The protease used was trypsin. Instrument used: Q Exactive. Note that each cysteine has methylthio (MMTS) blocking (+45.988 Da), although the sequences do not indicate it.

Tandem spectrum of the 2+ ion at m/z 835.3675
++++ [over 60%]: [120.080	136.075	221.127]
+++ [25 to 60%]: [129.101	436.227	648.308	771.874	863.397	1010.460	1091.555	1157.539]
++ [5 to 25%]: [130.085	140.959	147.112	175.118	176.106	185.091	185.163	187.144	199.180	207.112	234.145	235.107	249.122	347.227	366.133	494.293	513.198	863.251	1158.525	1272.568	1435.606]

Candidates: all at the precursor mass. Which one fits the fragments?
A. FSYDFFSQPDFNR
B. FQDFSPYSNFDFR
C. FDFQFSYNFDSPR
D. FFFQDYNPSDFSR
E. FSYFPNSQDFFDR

A - FSYDFFSQPDFNR.

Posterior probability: 99%
Annotation: 120.080: imm. F, 136.075: imm. Y, 175.118: y1, 207.112: a2, 235.107: b2, 436.227: y3, 513.198: b4, 648.308: y5, 863.397: y7, 1010.460: y8, 1157.539: y9, 1272.568: y10, 1435.606: y11